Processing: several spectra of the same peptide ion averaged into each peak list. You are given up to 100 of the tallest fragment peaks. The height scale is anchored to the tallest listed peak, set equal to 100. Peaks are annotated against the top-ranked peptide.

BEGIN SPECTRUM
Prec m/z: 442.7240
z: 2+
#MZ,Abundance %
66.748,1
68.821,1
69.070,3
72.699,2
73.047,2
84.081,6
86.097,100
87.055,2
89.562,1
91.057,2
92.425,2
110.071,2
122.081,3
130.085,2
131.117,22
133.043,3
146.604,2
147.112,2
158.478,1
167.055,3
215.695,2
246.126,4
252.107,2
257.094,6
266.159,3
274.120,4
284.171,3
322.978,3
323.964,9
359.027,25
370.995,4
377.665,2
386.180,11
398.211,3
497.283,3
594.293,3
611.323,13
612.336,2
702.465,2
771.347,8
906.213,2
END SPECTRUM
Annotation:
imm. K-NH3: 84.08
imm. L/I: 86.10
imm. N: 87.06
imm. H: 110.07
y1-NH3: 130.09
imm. C(cam): 133.04
y1: 147.11
a2: 246.13
int NH: 252.11
y2-H2O: 266.16
b2: 274.12
y2: 284.17
y6-NH3^2+: 377.67
y6^2+: 386.18
y3: 398.21
y4: 497.28
y5-NH3: 594.29
y5: 611.32
y5 iso1: 612.34
y6: 771.35
Peptide: IC(+57.02)NVNHK
Certainty: secure, 99%
Next best: none found
Calculated monoisotopic mass: 883.4334 Da; Matched intensity: 64%; Backbone bonds with an ion: 6 of 6; Order taken from the database: none

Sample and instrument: Dissociation method: HCD.